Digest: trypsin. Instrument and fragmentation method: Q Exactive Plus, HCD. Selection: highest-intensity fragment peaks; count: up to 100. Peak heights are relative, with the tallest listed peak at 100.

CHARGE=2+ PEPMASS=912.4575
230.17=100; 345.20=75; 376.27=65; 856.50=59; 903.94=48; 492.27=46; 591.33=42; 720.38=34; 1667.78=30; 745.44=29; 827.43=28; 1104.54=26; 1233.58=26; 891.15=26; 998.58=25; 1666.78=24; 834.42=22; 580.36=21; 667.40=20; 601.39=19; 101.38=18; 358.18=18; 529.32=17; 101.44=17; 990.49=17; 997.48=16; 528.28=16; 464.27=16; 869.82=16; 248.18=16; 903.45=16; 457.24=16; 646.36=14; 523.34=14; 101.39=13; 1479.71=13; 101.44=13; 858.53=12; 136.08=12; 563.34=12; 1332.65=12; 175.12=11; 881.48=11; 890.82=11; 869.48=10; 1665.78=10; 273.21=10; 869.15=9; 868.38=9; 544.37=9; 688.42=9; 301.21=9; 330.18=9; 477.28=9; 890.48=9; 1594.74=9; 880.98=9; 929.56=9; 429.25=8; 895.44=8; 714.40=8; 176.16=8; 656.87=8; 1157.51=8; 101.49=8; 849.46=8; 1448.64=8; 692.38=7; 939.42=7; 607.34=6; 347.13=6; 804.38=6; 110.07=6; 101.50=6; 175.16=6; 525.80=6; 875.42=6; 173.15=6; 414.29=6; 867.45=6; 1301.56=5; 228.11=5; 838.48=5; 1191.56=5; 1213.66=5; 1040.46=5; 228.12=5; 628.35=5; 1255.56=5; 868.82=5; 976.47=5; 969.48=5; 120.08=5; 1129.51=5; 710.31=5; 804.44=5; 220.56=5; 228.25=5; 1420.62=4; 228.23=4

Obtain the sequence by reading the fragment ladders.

The precursor is at m/z 912.4575, its charge is 2+, and its neutral mass is 1822.900 Da.

In the y series, reading runs from the C-terminus and begins at water plus a proton (19.018):
y1 376.27: +357.25 = K(+229.16)
y2 523.34: +147.07 = F
y3 580.36: +57.02 = G
y4 667.40: +87.04 = S
y5 827.43: +160.03 = C(+57.02)
y6 990.49: +163.06 = Y
y7 1104.54: +114.05 = N
y8 1233.58: +129.04 = E
y9 1332.65: +99.07 = V
y10 1479.71: +147.06 = F
The gap from the last y ion to the whole peptide (MH+) is 344.20, which corresponds to D with the terminal +229.16

The b series goes from the N-terminus, and its starting value is a proton (1.007):
b1 345.20: +344.19 = D with the terminal +229.16
b2 492.27: +147.07 = F
b3 591.33: +99.06 = V
b4 720.38: +129.05 = E
b5 834.42: +114.04 = N
b6 997.48: +163.06 = Y
b7 1157.51: +160.03 = C(+57.02)
b9 1301.56: +144.05 = perhaps G + S (order unknown)
b10 1448.64: +147.08 = F
From the last b ion to the whole peptide (MH+ - H2O): 357.26 = K(+229.16)

The matching peptide is [+229.1629]-DFVENYC[+57.0215]SGFK[+229.1629]; 1822.897 Da is its calculated mass.

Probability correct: 99%
Matched peaks: [(120.08, "imm. F"), (136.08, "imm. Y"), (230.17, "whole tag"), (345.20, "b1+"), (376.27, "y1+"), (464.27, "a2+"), (492.27, "b2+"), (523.34, "y2+"), (563.34, "a3+"), (580.36, "y3+"), (591.33, "b3+"), (667.40, "y4+"), (692.38, "a4+"), (720.38, "b4+"), (827.43, "y5+"), (834.42, "b5+"), (903.45, "p-H2O++"), (903.94, "p-NH3++"), (969.48, "a6+"), (990.49, "y6+"), (997.48, "b6+"), (1104.54, "y7+"), (1129.51, "a7+"), (1157.51, "b7+"), (1233.58, "y8+"), (1301.56, "b9+"), (1332.65, "y9+"), (1448.64, "b10+"), (1479.71, "y10+")]